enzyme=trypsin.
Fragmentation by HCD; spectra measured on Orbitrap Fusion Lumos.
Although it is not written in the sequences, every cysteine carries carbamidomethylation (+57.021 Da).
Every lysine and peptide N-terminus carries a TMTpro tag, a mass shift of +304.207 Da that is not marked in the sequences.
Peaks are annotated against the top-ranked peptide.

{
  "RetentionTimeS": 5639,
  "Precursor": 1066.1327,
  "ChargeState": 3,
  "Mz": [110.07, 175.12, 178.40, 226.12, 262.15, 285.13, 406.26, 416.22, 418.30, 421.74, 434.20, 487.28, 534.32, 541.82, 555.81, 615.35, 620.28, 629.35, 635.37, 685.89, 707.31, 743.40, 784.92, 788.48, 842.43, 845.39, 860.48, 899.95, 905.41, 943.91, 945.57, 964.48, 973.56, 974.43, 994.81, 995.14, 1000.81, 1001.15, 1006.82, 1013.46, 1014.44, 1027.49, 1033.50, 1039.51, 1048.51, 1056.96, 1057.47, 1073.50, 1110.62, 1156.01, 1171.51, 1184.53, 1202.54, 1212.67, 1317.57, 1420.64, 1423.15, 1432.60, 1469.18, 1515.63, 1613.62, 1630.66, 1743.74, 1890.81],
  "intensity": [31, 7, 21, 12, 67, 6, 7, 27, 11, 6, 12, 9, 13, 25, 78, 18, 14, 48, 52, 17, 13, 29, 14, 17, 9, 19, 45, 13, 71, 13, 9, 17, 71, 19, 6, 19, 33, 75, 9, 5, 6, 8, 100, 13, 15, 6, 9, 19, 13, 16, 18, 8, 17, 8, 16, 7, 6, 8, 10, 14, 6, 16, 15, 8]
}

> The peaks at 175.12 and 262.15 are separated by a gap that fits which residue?
The separation is 87.03, consistent with serine (S) at residue mass 87.03.

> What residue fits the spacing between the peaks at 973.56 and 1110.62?
Gap of 137.06 observed, consistent with residue mass 137.06 for histidine (H).

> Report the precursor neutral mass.
From (m/z − 1.00728) × 3 we get 3195.376 Da.

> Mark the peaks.
175.12 y1+ +R | 262.15 y2+ +S | 434.20 y4+ +GD | 620.28 y5+ +W | 707.31 y6+ +S | 905.41 y8+ +PT | 406.26 b1+ +T | 534.32 b2+ +Q | 635.37 b3+ +T | 860.48 b5+ +PQ | 973.56 b6+ +L | 1110.62 b7+ +H | 555.81 b7++ | 629.35 b8++ +F | 685.89 b9++ +L | 743.40 b10++ +D | 1013.46 b14++ | 974.43 y9-H3PO4+ | 1073.50 y10-H3PO4+ | 1202.54 y11-H3PO4+ | 1317.57 y12-H3PO4+ | 1432.60 y13-H3PO4+ | 1613.62 y14-H3PO4+ | 784.92 b11-H3PO4++ | 842.43 b12-H3PO4++ | 899.95 b13-H3PO4++ | 964.48 b14-H3PO4++ | 945.57 a6+ | 226.12 internal PQ | 285.13 internal HF | 110.07 imm H

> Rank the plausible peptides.
1. TQTPQLHFLDT[Phospho]DDEVS[Phospho]PTSWGDSR [99%]

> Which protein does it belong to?
Telomerase-binding protein EST1A (SMG6, Q86US8), residues 469 to 492.

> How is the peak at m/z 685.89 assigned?
m/z 685.89 represents b9++, namely the first 9 residues (TQTPQLHFL), charge 2+.